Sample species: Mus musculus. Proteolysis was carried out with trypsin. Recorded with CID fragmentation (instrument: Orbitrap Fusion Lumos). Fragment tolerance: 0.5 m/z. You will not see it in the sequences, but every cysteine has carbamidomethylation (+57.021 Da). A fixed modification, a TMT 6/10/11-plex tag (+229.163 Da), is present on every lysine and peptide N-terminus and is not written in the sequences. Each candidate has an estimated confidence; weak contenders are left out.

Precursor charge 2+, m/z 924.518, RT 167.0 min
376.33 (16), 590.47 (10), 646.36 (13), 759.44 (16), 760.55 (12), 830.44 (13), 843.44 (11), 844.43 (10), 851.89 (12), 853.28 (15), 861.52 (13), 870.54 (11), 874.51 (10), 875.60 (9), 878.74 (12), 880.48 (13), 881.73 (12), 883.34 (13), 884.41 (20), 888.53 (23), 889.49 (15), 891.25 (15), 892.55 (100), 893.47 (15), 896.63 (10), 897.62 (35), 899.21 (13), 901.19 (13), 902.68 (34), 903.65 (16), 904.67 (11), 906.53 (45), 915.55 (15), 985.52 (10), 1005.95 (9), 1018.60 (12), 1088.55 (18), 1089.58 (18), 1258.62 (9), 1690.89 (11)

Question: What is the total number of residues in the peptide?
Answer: The peptide is 13 residues long.

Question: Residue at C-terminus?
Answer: That is lysine (K).

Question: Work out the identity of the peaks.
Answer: y1+ = 376.33, y3+ = 590.47, y5+ = 760.55, y7+ = 1018.60, b4+ = 646.36, b5+ = 759.44, b6+ = 830.44, b8+ = 1088.55, b10+ = 1258.62, prec-H2O++ = 915.55

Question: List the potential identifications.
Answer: GCAQLAEEVATLK (very strong)

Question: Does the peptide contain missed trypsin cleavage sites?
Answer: There are none.

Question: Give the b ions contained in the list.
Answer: b4, b5, b6, b8 and b10.

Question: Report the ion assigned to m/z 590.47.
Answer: The m/z 590.47 peak is y3+, meaning the last 3 residues (TLK), charge 1+.